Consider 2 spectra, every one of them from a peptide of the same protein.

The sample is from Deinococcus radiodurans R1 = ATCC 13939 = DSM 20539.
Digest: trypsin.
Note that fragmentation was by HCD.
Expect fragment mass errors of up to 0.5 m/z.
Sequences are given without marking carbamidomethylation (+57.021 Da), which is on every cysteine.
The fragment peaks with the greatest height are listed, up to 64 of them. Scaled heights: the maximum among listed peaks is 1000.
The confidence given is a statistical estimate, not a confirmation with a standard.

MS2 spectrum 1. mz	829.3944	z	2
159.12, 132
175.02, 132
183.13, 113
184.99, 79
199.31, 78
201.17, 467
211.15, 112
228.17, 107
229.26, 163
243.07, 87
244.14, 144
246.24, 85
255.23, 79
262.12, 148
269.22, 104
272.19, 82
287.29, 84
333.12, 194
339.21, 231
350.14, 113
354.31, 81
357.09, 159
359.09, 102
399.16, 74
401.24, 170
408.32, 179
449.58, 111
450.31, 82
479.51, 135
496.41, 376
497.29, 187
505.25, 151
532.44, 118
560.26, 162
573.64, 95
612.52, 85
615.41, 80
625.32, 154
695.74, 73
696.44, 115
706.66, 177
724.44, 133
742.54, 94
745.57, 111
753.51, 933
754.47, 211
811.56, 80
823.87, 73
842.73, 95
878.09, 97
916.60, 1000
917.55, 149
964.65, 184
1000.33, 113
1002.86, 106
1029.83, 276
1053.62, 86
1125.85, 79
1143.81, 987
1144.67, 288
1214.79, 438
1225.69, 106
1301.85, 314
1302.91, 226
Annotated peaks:
- y1 +R, 175.02
- y2 +S, 262.12
- y3 +A, 333.12
- y4 +Y, 496.41
- y5 +E, 625.32
- y6 +A, 696.44
- y7 +G, 753.51
- y8 +Y, 916.60
- y9 +L, 1029.83
- y10 +N, 1143.81
- y11 +A, 1214.79
- y12 +S, 1301.85
- b2 +EV, 229.26
- b3 +Q, 357.09
- b7, 742.54
- y10-H2O, 1125.85
- b2-H2O, 211.15
- b3-H2O, 339.21
- b6-NH3, 612.52
- b7-H2O, 724.44
- a2, 201.17
- y7+i, 754.47
- y8+i, 917.55
- y12+i, 1302.91
Suggested sequence: EVQSANLYGAEYASR (prob. 0.99)

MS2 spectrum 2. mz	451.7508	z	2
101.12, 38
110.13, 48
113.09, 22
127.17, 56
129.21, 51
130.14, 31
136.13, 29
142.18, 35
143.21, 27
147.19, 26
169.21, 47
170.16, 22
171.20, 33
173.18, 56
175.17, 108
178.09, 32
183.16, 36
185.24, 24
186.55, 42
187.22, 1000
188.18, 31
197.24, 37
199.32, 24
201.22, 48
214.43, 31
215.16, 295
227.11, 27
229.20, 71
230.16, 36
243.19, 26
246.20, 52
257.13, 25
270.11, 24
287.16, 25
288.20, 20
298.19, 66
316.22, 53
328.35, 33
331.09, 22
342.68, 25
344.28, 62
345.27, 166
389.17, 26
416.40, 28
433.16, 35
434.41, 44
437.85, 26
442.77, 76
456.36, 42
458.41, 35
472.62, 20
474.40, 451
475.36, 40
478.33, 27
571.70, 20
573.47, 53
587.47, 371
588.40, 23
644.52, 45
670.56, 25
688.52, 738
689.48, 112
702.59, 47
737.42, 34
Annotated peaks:
- y1 +R, 175.17
- y2 +A, 246.20
- y3 +V, 345.27
- y4 +E, 474.40
- y5 +L, 587.47
- y6 +T, 688.52
- b2 +DV, 215.16
- b3 +T, 316.22
- y4-H2O, 456.36
- b2-H2O, 197.24
- b3-H2O, 298.19
- a2, 187.22
- y4+i, 475.36
- y5+i, 588.40
- y6+i, 689.48
Suggested sequence: DVTLEVAR (prob. 0.99)

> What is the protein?
MurNAc-LAA domain-containing protein (DR_1469, Q9RUC0).

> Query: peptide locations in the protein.
EVQSANLYGAEYASR (43-57), DVTLEVAR (274-281).

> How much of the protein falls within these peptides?
They cover 5% of the protein, 23 of its 477 residues.